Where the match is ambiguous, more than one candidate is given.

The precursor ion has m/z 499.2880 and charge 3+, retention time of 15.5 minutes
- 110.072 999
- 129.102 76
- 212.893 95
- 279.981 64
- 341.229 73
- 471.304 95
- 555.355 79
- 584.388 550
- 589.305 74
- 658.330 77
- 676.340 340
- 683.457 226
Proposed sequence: GRFVESHVLARPK, 0.90
Mods: none
Theoretical neutral mass: 1494.8419 Da
Mass error: +0.2 ppm
Intensity explained: 91%
Bond coverage: 5 of 12
Neutral mass: 1494.842 Da
Marked peaks:
- 110.072 999 Imm-H
- 129.102 76 y1-H2O
- 212.893 95 unknown
- 279.981 64 unknown
- 341.229 73 LAR internal
- 471.304 95 y4
- 555.355 79 unknown
- 584.388 550 y5
- 589.305 74 b5
- 658.330 77 b6-H2O
- 676.340 340 b6
- 683.457 226 y6

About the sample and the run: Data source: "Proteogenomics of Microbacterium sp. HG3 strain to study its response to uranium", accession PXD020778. Sample organism: Microbacterium sp. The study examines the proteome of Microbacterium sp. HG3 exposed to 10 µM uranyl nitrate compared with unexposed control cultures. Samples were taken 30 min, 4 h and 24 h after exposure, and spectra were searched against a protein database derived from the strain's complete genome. Recorded for this sample: strain: HG3. The peptides result from digestion with trypsin. Spectra from Q Exactive HF.